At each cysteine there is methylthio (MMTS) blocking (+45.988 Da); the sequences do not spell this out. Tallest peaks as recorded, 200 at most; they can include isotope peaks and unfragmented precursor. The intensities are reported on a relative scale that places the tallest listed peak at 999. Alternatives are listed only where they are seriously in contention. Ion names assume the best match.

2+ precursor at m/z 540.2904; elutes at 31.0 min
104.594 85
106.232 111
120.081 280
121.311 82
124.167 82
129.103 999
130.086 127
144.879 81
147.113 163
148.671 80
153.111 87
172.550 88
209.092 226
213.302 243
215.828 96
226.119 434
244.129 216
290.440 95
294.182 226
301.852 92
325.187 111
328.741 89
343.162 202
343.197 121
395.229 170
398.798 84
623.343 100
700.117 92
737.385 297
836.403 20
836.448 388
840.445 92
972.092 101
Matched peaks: 129.103 -> y1-H2O, 226.119 -> b2-H2O, 836.448 -> y7, 737.385 -> y6, 120.081 -> imm(F), 294.182 -> y2, 244.129 -> b2, 343.162 -> VNE internal, 395.229 -> y3, 147.113 -> y1, 130.086 -> y1-NH3, 343.197 -> b3, 325.187 -> b3-H2O, 623.343 -> y5
Hits:
1. DKVNEVTFK, firm, 99%
Modifications: none
Monoisotopic mass: 1078.5659 Da
Error: +0.3 ppm
Share of listed intensity explained: 67%
Bond coverage: 6 of 8
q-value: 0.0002
Order not fixed by the main ion series: D1-K2, E5-V6

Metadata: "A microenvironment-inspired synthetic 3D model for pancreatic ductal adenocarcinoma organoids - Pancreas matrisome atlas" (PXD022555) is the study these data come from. In terms of species, the sample is from Mus musculus. Sample details: strain: C57BL/6; material: pancreas; health: normal; extract: extracellular matrix proteins. Protein digestion was performed with trypsin. Measurements were performed with Q Exactive HF-X as the instrument.